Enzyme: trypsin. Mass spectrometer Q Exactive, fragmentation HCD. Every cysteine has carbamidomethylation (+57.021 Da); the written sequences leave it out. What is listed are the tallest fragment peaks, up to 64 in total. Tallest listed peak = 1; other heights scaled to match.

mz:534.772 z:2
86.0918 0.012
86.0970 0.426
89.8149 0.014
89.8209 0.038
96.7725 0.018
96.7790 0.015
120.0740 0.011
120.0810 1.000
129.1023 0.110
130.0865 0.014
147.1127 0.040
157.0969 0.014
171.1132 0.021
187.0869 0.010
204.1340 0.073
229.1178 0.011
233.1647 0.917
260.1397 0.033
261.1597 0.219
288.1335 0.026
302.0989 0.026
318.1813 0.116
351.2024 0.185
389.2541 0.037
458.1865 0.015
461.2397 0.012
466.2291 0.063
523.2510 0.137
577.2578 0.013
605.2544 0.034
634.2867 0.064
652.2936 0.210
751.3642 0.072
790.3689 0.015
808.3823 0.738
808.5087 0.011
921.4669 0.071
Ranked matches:
- FLGVEGDFGK	near certain, 99%
Modified residues: none | Theoretical neutral mass: 1067.5288 Da | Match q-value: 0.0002 | Observed mass: 1067.529 Da | Order not shown by the fragments: none
Fragment assignments: 120.0810 imm. F, 233.1647 a2, 808.3823 y8, 86.0970 imm. L/I, 261.1597 b2, 652.2936 y6, 351.2024 y3, 523.2510 y5, 318.1813 b3, 129.1023 y1-H2O, 204.1340 y2, 751.3642 y7, 921.4669 y9, 634.2867 y6-H2O, 466.2291 y4, 147.1127 y1, 302.0989 int. EGD, 171.1132 int. LG, 790.3689 y8-H2O, 157.0969 int. GV, 130.0865 y1-NH3, 461.2397 y9++, 229.1178 int. VE